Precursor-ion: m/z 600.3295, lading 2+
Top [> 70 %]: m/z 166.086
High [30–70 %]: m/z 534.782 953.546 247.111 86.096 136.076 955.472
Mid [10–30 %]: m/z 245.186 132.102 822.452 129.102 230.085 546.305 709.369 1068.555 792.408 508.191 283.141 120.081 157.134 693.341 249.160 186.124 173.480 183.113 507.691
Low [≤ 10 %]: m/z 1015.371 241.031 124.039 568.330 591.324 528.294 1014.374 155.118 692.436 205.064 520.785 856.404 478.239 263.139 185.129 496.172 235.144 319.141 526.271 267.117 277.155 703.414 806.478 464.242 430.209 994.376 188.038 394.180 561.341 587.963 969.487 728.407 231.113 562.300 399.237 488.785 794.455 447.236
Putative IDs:
- VM(ox)FNGKVYLL (firm)
Modifications: oxidation on M2; Elemental formula: C57H90N12O14S; Error: +2.0 ppm; Matched intensity: 55%; Cleavages seen: 7 of 9; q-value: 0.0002; Organism: Homo sapiens; Measured neutral mass: 1198.644 Da
Peak labels:
y1: 132.10
y2: 245.19
y6: 692.44
y7: 806.48
y8: 953.55
b2: 247.11
b3: 394.18
b6: 693.34
b7: 792.41
b8: 955.47
b8^2: 478.24
b9: 1068.56
b9^2: 534.78
b2-CH4SO: 183.11
b7-CH4SO: 728.41
b9-NH3^2: 526.27
precursor-CH4SO^2: 568.33
precursor-H2O^2: 591.32
internal GK: 186.12
internal VY-CO: 235.14
internal YL-CO: 249.16
internal VY: 263.14
internal YL: 277.16
internal FNG: 319.14
internal NGKV: 399.24
internal FNGK: 447.24
immonium L/I: 86.10
immonium F: 120.08
immonium Y: 136.08

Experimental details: Species sampled: Homo sapiens. Sample conditions: run type: fraction series; strain: SK-N-MC expressing HLA-A*02:01; material: cells; health: Ewing sarcoma; treatment: interferon gamma; dose: 100 IU/mL; time: 24 h; extract: HLA class I peptides (bb7.2 immunoprecipitation); fraction: 2. The peptides were analyzed without enzymatic digestion. Run on Orbitrap Fusion, fragmented with HCD.